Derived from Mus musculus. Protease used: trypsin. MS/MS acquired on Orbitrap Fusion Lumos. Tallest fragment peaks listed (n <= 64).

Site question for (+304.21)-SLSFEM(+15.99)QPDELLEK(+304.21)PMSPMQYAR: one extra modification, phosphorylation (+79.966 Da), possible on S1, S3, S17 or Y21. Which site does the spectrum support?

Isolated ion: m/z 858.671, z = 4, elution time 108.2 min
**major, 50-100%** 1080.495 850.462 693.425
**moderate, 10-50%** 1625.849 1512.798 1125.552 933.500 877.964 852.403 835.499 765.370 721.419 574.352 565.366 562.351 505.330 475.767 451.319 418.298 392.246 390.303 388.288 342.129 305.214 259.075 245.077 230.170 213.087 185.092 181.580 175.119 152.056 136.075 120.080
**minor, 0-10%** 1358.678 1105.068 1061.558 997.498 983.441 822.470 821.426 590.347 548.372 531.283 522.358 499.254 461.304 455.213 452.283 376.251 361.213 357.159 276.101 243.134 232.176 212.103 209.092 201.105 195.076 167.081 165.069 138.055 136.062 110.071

A modification at S3 accounts for b1 at 392.246 and b2 at 505.330, whereas one at S1 does not. Localization to S3 is in line with y12++ at 877.964, y9 at 1080.495 and y10 at 1512.798; localization to S17 is not. Checked against y6 at 765.370, y9 at 1080.495 and y10 at 1512.798: S3 fits, no fit for Y21. It sits on S3: (+304.21)-SLS(+79.97)FEM(+15.99)QPDELLEK(+304.21)PMSPMQYAR.

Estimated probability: 99%
Matched peaks: {"imm(F)": 120.080, "imm(Y)": 136.075, "y1": 175.119, "tag ion": 305.214, "PDE internal": 342.129, "PMQ internal": 357.159, "b1": 392.246, "PDEL internal": 455.213, "b2": 505.330, "b3-H3PO4": 574.352, "b4-H3PO4": 721.419, "y6": 765.370, "y11++": 821.426, "b5-H3PO4": 850.462, "y7": 852.403, "y12++": 877.964, "y8": 983.441, "b6-H3PO4": 997.498, "y9": 1080.495, "y16++": 1105.068, "b7-H3PO4": 1125.552, "y10": 1512.798}